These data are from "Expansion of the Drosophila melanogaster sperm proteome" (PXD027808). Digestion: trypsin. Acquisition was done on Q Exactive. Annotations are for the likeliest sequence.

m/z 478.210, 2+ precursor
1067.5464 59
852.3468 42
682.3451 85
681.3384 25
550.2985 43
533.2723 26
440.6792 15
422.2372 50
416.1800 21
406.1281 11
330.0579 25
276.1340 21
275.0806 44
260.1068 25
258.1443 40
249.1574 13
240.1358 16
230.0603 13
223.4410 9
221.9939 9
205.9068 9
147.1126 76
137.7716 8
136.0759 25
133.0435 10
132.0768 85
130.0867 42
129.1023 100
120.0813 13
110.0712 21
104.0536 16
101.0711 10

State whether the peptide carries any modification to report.
Yes. To report: carbamidomethylation on C2.

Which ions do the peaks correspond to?
y1+ = 147.1126, y3+ = 422.2372, y4+ = 550.2985, y5+ = 681.3384, b2+ = 275.0806, y1-H2O+ = 129.1023, y1-NH3+ = 130.0867, y2-NH3+ = 258.1443, y4-NH3+ = 533.2723, immonium Q = 101.0711, immonium M = 104.0536, immonium F = 120.0813, immonium C(cam) = 133.0435

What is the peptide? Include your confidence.
- NC[Carbamidomethyl]MQFQK [0.99]

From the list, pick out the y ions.
y1, y3, y4 and y5.

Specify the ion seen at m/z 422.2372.
For m/z 422.2372, the assignment is y3+: the last 3 residues (FQK), charge 1+.

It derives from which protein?
Dynein heavy chain at 16F (Dhc16F, Q9VWZ3), residues 873 to 879.

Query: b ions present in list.
b2.